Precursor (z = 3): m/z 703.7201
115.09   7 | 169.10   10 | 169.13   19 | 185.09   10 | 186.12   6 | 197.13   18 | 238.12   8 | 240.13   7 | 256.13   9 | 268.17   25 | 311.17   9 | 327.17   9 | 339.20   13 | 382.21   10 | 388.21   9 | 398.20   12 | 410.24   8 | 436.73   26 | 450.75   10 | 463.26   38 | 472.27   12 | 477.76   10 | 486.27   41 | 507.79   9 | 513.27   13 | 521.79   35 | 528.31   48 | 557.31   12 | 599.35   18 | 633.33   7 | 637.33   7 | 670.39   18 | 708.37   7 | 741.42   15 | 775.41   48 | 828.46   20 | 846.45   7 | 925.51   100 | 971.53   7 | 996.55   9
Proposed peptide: (+57.02)-FKSAAAAAPVAAAPSAAAPAAAAK
Chance of being right: 35%
Other possibilities: FK(+57.02)SAAAAAPVAAAPSAAAPAAAAK, 25%
The fragments leave the site open.
Neutral mass: 2108.138 Da
Marked peaks, taking the likeliest candidate: {"528.31": "y_6", "599.35": "y_7", "670.39": "y_8", "741.42": "y_9", "828.46": "y_10", "925.51": "y_11", "463.26": "y_11(2+)", "996.55": "y_12", "633.33": "b_6", "775.41": "b_8", "388.21": "b_8(2+)", "436.73": "b_9(2+)", "971.53": "b_10", "486.27": "b_10(2+)", "521.79": "b_11(2+)", "557.31": "b_12(2+)", "477.76": "b_10-17(2+)", "513.27": "b_11-17(2+)", "169.10": "int AP", "169.13": "int PV-28", "185.09": "int PS", "197.13": "int PV", "238.12": "int APS-18", "240.13": "int AAP", "256.13": "int APS", "268.17": "int APV", "311.17": "int AAAP", "327.17": "int AAPS", "339.20": "int AAPV", "382.21": "int PAAAA", "398.20": "int PSAAA", "410.24": "int PVAAA"}

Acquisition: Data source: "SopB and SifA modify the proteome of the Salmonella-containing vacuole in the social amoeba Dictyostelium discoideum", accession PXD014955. The study's record names Dictyostelium discoideum and Salmonella enterica subsp. enterica serovar Typhimurium str. 14028S. Recorded for this sample: fraction: gel slice 7. Digestion: trypsin. Instrument used: Q Exactive. Fragmentation used: HCD.